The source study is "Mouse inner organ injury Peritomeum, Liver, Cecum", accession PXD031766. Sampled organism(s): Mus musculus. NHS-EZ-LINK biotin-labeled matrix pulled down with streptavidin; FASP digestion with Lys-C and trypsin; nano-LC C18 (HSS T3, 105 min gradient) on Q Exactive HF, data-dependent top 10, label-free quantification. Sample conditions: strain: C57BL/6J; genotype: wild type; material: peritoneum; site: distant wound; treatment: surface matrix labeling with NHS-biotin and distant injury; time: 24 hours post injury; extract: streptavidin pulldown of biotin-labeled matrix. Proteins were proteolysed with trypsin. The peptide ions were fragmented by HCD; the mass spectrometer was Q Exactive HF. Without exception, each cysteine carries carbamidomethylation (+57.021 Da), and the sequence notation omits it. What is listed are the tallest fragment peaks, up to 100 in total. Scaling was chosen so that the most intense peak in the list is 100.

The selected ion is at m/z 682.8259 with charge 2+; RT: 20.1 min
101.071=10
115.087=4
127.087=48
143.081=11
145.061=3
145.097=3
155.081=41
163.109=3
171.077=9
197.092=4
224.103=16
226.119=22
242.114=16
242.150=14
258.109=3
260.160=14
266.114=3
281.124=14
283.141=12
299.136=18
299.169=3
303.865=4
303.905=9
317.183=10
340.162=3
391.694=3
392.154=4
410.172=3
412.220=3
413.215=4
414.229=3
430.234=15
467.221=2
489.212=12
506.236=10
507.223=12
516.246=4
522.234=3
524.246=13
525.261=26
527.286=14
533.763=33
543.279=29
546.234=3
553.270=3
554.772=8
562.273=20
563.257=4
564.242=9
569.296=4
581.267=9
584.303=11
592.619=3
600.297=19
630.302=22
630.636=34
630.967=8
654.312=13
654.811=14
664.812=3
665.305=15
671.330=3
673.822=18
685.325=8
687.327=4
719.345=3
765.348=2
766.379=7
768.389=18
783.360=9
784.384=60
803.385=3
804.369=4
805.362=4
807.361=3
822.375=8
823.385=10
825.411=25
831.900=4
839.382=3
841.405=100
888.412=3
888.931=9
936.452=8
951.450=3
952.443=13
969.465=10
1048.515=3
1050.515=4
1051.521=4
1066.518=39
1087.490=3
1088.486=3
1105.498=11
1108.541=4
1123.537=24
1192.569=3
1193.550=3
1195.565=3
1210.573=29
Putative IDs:
1. GPSGPQGPSGP[+15.9949]P[+15.9949]GP[+15.9949]K | 0.75
2. anything else | 0.25
Peak labels: 260.160 is y_2+, 317.183 is y_3+, 430.234 is y_4+, 543.279 is y_5+, 600.297 is y_6+, 687.327 is y_7+, 784.384 is y_8+, 841.405 is y_9+, 969.465 is y_10+, 1066.518 is y_11+, 533.763 is y_11++, 1123.537 is y_12+, 562.273 is y_12++, 1210.573 is y_13+, 654.312 is y_14++, 155.081 is b_2+, 242.114 is b_3+, 299.136 is b_4+, 524.246 is b_6+, 581.267 is b_7+, 765.348 is b_9+, 822.375 is b_10+, 1105.498 is b_13+, 242.150 is y_2-H2O+, 299.169 is y_3-H2O+, 412.220 is y_4-H2O+, 766.379 is y_8-H2O+, 823.385 is y_9-H2O+, 951.450 is y_10-H2O+, 952.443 is y_10-NH3+, 1048.515 is y_11-H2O+, 553.270 is y_12-H2O++, 1192.569 is y_13-H2O+, 1193.550 is y_13-NH3+, 224.103 is b_3-H2O+, 281.124 is b_4-H2O+, 506.236 is b_6-H2O+, 507.223 is b_6-NH3+, 563.257 is b_7-H2O+, 564.242 is b_7-NH3+, 804.369 is b_10-H2O+, 1087.490 is b_13-H2O+, 127.087 is a_2+, 673.822 is p-H2O++, 143.081 is internal GP[+15.9949]-CO, 145.061 is internal SG, 171.077 is internal GP[+15.9949], 226.119 is internal PQ, 258.109 is internal SGP[+15.9949], 283.141 is internal GPQ, 340.162 is internal GPQG, 101.071 is immonium Q, 654.811 is y_14++ isotope, 1088.486 is b_13-H2O+ isotope